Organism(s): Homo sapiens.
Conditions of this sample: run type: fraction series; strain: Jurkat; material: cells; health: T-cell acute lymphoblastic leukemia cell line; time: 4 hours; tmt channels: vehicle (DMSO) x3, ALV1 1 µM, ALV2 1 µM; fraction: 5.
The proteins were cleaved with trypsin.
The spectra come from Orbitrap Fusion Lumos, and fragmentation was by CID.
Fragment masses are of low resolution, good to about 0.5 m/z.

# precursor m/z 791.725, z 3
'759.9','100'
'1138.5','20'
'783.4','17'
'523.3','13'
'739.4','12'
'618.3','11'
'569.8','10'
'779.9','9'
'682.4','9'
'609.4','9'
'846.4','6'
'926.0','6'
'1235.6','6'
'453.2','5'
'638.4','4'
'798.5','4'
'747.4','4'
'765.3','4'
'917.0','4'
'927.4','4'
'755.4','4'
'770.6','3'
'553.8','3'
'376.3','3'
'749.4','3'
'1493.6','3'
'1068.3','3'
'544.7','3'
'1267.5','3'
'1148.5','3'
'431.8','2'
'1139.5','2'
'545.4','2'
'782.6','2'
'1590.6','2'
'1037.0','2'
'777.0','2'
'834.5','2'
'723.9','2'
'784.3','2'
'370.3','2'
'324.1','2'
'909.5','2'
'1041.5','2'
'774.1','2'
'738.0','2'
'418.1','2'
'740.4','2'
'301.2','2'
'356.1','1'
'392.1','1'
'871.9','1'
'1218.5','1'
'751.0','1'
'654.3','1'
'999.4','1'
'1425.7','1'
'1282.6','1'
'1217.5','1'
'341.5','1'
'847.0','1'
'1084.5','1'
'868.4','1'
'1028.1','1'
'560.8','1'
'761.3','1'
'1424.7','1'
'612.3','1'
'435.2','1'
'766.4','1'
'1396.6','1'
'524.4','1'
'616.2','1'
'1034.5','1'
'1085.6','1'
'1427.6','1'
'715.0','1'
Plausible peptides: {"(+229.16)-APFHTPPEEPNEC(+57.02)DFK(+229.16)": 0.99}
PTMs: a TMT 6/10/11-plex tag on the N-terminus, carbamidomethylation on C13 and a TMT 6/10/11-plex tag on K16 | Elemental formula: C101[13C]8H159N23[15N]2O32S | Monoisotopic mass: 2372.1513 Da | Bonds covered: 13 of 15 | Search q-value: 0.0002 | Source protein: Protein DBF4 homolog A (DBF4, Q9UBU7) | Taxon: Homo sapiens | Observed mass: 2372.153 Da | Order taken from the database: P2-F3, P10-N11
Fragment annotation: 376.3 [y1], 523.3 [y2], 524.4 [y2+i], 544.7 [b8-18^2], 545.4 [b3], 553.8 [b8^2], 569.8 [y7^2], 609.4 [b9-18^2], 618.3 [b9^2], 638.4 [y3], 682.4 [b4], 747.4 [y10^2], 755.4 [a5], 765.3 [b5-18], 766.4 [b5-18+i], 783.4 [b5], 784.3 [b5+i], 798.5 [y4], 846.4 [y12^2], 917.0 [b14-18^2], 926.0 [b14^2], 927.4 [y5], 1037.0 [y15^2], 1138.5 [y7], 1139.5 [y7+i], 1235.6 [b9], 1267.5 [y8], 1396.6 [y9], 1493.6 [y10], 1590.6 [y11]